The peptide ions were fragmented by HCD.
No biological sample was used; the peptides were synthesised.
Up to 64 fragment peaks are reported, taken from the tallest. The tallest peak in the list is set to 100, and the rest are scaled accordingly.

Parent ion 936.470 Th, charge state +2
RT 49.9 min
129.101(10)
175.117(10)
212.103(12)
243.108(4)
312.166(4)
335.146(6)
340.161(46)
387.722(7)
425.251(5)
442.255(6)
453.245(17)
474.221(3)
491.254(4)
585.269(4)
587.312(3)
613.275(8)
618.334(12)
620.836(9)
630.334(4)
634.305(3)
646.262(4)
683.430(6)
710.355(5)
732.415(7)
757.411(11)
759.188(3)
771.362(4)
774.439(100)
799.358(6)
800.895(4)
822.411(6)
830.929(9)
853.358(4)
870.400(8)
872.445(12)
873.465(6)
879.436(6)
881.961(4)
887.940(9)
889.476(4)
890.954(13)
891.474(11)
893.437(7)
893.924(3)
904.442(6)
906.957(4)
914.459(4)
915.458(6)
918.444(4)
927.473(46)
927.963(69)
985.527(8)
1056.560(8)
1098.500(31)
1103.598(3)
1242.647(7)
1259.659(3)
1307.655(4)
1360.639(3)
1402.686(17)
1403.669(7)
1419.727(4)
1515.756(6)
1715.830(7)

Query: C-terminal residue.
It is arginine (R).

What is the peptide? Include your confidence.
PNQIC[Carbamidomethyl]WALDGLLRC[Carbamidomethyl]R (confidence 99%)

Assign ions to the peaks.
175.117 -> y1, 212.103 -> b2, 243.108 -> internal NQ, 312.166 -> a3, 335.146 -> y2, 340.161 -> b3, 425.251 -> a4, 453.245 -> b4, 474.221 -> y3-NH3, 491.254 -> y3, 587.312 -> y4-NH3, 613.275 -> b5, 630.334 -> y10++, 710.355 -> y11++, 757.411 -> y6-NH3, 771.362 -> a6, 774.439 -> y6, 799.358 -> b6, 822.411 -> y13-NH3++, 830.929 -> y13++, 853.358 -> b7-NH3, 870.400 -> b7, 872.445 -> y7-NH3, 879.436 -> y14-NH3++, 887.940 -> y14++, 889.476 -> y7, 927.473 -> precursor-H2O++, 927.963 -> precursor-NH3++, 985.527 -> y8-NH3, 1056.560 -> y9-NH3, 1098.500 -> b9, 1242.647 -> y10-NH3, 1259.659 -> y10, 1402.686 -> y11-NH3, 1419.727 -> y11, 1515.756 -> y12-NH3

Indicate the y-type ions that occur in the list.
y1, y2, y3, y6, y7, y10, y11, y13 and y14.

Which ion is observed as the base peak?
The annotation at m/z 774.439 is y6, which stands for the last 6 residues (GLLRCR), charge 1+.